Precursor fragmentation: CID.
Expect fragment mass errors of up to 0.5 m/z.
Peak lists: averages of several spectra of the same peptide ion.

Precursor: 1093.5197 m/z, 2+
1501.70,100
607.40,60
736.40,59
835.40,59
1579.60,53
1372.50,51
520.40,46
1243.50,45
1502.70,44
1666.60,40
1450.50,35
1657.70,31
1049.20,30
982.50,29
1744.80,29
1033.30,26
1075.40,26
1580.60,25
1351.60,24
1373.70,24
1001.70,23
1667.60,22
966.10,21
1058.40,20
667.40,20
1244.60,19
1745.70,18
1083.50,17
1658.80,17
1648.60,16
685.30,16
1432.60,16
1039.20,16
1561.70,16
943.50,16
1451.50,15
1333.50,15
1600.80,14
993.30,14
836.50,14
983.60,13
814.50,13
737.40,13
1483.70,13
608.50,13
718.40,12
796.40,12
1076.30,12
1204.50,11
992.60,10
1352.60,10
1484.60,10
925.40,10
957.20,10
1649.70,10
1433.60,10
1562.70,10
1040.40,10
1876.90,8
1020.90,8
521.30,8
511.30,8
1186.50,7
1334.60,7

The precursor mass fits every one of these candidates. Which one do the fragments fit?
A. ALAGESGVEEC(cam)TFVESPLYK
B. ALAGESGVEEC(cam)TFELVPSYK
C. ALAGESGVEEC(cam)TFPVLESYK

It's A: ALAGESGVEEC(cam)TFVESPLYK.

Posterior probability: 0.99
Peaks accounted for: {"y4": 520.40, "y5": 607.40, "y6": 736.40, "y7": 835.40, "y8": 982.50, "y9": 1083.50, "y10": 1243.50, "y11": 1372.50, "y12": 1501.70, "y13": 1600.80, "y14": 1657.70, "y15": 1744.80, "y17++": 966.10, "y18++": 1001.70, "b8": 685.30, "b9": 814.50, "b10": 943.50, "b12": 1204.50, "b13": 1351.60, "b14": 1450.50, "b15": 1579.60, "b16": 1666.60, "b18": 1876.90, "y6-H2O": 718.40, "y12-H2O": 1483.70, "b6-H2O": 511.30, "b8-H2O": 667.40, "b9-H2O": 796.40, "b10-H2O": 925.40, "b12-H2O": 1186.50, "b13-H2O": 1333.50, "b14-H2O": 1432.60, "b15-H2O": 1561.70, "b16-H2O": 1648.60, "y4 13C": 521.30, "y5 13C": 608.50, "y6 13C": 737.40, "y7 13C": 836.50, "y8 13C": 983.60, "y10 13C": 1244.60, "b13-H2O 13C": 1334.60, "b13 13C": 1352.60, "y11 13C": 1373.70, "b14-H2O 13C": 1433.60, "b14 13C": 1451.50, "y12-H2O 13C": 1484.60, "y12 13C": 1502.70, "b15-H2O 13C": 1562.70, "b15 13C": 1580.60, "b16-H2O 13C": 1649.70, "y14 13C": 1658.80, "b16 13C": 1667.60}